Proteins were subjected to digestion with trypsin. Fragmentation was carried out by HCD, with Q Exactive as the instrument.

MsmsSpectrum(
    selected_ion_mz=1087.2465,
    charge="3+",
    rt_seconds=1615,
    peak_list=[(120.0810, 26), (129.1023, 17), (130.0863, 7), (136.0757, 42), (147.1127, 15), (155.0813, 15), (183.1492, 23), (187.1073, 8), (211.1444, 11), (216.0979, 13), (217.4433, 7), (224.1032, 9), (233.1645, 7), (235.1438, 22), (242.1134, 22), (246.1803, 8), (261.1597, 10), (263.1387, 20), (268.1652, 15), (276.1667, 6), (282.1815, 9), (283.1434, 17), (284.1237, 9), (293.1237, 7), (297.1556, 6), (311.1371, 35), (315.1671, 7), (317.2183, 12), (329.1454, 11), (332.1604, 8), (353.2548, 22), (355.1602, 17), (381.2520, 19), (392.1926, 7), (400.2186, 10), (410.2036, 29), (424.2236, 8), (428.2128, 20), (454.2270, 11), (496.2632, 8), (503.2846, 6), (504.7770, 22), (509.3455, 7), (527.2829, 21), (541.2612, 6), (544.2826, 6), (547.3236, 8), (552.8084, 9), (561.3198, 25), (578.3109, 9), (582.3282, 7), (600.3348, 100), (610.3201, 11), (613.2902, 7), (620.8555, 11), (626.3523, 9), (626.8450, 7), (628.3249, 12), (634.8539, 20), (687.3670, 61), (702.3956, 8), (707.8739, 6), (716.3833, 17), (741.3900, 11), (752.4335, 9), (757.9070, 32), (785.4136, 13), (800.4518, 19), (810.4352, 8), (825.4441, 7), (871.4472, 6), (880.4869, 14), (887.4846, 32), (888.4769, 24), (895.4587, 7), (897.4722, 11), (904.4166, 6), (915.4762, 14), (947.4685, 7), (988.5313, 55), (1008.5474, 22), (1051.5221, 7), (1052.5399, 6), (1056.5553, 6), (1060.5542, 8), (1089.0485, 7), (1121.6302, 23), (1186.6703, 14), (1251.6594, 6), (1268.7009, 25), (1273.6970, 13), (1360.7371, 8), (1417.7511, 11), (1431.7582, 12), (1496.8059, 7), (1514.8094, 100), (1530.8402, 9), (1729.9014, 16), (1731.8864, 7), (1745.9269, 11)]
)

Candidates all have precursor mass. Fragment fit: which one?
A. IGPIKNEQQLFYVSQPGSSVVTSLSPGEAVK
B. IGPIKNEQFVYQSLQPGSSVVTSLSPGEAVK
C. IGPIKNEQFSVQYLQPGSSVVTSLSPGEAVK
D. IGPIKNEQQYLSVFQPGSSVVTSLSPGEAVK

The answer is A, IGPIKNEQQLFYVSQPGSSVVTSLSPGEAVK.

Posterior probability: 0.99
Marked peaks: 147.11 [y1], 246.18 [y2], 317.22 [y3], 503.28 [y5], 600.33 [y6], 687.37 [y7], 800.45 [y8], 887.48 [y9], 988.53 [y10], 1186.67 [y12], 1273.70 [y13], 1360.74 [y14], 1417.75 [y15], 1514.81 [y16], 757.91 [y16++], 1729.90 [y18], 268.17 [b3], 381.25 [b4], 509.35 [b5], 752.43 [b7], 880.49 [b8], 1008.55 [b9], 504.78 [b9++], 1121.63 [b10], 561.32 [b10++], 1268.70 [b11], 634.85 [b11++], 1431.76 [b12], 716.38 [b12++], 1530.84 [b13], 1745.93 [b15], 129.10 [y1-H2O], 130.09 [y1-NH3], 582.33 [y6-H2O], 496.26 [b9-NH3++], 552.81 [b10-NH3++], 707.87 [b12-NH3++], 353.25 [a4], 155.08 [internal-GP], 183.15 [internal-PI-CO], 187.11 [internal-VS], 211.14 [internal-PI], 216.10 [internal-SQ], 224.10 [internal-PGS-H2O], 233.16 [internal-LF-CO], 235.14 [internal-YV-CO], 242.11 [internal-PGS], 261.16 [internal-LF], 263.14 [internal-YV], 283.14 [internal-FY-CO], 284.12 [internal-PGE], 297.16 [internal-VSQ-H2O], 311.14 [internal-FY], 315.17 [internal-VSQ], 329.15 [internal-PGSS], 355.16 [internal-PGEA], 424.22 [internal-LFY], 428.21 [internal-PGSSV], 454.23 [internal-PGEAV], 527.28 [internal-PGSSVV], 120.08 [imm. F], 136.08 [imm. Y]